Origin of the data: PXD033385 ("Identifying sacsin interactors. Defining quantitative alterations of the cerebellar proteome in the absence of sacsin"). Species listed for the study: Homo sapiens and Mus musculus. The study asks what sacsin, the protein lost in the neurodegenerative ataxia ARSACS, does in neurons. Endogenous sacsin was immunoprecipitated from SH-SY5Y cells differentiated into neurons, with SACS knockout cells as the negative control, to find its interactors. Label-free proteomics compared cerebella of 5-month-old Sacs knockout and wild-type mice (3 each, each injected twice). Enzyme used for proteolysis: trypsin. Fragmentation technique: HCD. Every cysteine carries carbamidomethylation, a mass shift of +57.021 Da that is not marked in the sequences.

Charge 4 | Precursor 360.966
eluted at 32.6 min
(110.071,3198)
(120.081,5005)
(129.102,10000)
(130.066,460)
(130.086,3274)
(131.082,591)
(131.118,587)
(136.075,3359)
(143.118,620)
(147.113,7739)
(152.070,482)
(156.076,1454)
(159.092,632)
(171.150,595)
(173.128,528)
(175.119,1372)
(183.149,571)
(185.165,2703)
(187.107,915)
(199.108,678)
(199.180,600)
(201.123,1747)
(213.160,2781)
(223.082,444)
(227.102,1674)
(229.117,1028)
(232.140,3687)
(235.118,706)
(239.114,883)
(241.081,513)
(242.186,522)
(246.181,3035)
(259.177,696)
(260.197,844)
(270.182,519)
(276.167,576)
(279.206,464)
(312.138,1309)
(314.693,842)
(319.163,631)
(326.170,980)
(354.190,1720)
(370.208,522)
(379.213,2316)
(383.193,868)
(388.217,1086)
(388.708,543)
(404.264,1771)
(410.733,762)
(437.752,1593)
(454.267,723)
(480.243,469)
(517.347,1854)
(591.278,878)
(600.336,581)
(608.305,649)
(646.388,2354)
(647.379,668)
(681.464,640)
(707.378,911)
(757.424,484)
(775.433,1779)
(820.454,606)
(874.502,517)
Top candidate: LKPEVVEELTRK (prob. 99%)
Mods: none
Formula: C64H113N17O20
Monoisotopic mass: 1439.8348 Da
Intensity explained: 42%
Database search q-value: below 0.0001
Precursor neutral mass: 1439.835 Da
Residues the ladder does not order: L1-K2, P3-V5, T10-R11
Peak labels: y1-H2O 129.102 | y1-NH3 130.086 | y1 147.113 | b2 242.186 | y4++ 259.177 | y5-H2O++ 314.693 | internal-PEV 326.170 | y6-H2O++ 379.213 | y6++ 388.217 | y3 404.264 | y7++ 437.752 | internal-KPEV 454.267 | y4 517.347 | y10++ 600.336 | y5 646.388 | y6-H2O 757.424 | y6 775.433 | y7 874.502